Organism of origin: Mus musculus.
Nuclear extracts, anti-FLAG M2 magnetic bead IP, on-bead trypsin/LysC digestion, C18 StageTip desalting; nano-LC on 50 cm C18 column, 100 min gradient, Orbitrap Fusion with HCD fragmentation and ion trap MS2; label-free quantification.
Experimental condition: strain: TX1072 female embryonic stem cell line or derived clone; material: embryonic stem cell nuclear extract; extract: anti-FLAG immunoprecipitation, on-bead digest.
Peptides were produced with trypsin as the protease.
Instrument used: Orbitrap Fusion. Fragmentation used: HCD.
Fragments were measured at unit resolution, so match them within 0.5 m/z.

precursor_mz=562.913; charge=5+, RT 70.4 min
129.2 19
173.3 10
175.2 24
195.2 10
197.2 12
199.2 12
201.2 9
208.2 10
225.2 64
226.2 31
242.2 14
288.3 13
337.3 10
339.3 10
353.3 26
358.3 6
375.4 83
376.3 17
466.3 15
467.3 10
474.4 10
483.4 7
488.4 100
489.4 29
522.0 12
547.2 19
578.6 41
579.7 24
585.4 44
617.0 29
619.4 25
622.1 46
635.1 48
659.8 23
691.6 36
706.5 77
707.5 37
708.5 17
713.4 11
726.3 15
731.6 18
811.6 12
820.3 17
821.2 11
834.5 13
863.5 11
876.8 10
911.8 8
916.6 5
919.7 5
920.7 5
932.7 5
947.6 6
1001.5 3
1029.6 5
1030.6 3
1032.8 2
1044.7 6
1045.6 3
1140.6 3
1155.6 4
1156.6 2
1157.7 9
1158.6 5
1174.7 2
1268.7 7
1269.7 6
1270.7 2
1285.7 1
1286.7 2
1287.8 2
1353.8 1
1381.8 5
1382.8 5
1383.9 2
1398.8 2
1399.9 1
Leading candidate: SHQLAAYRDLLIKEPQLQSMLSLR (confidence 99%)
Modified residues: none | Formula: C124H208N36O36S | Intensity explained: 66% | Backbone bonds with an ion: 15 of 23 | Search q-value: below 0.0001 | Protein match: Protein TANC1 (Tanc1, Q0VGY8) | Protein's organism: Mus musculus
Peak annotations:
| m/z | ion |
|---|---|
| 175.2 | y1 |
| 197.2 | a2 |
| 208.2 | b2-NH3 |
| 225.2 | b2 |
| 288.3 | y2 |
| 353.3 | b3 |
| 358.3 | y3-NH3 |
| 375.4 | y3 |
| 376.3 | y3 isotope |
| 466.3 | b4 |
| 474.4 | y8^2 |
| 488.4 | y4 |
| 489.4 | y4 isotope |
| 522.0 | b9^2 |
| 578.6 | b10^2 |
| 619.4 | y5 |
| 622.1 | b16^3 |
| 635.1 | b11^2 |
| 659.8 | b17^3 |
| 691.6 | b12^2 |
| 706.5 | y6 |
| 707.5 | y6 isotope |
| 731.6 | b19^3 |
| 820.3 | b14^2 or y21^3 |
| 834.5 | y7 |
| 932.7 | b16^2 |
| 947.6 | y8 |
| 1268.7 | b11 |
| 1269.7 | b11 isotope |
| 1381.8 | b12 |
| 1382.8 | b12 isotope |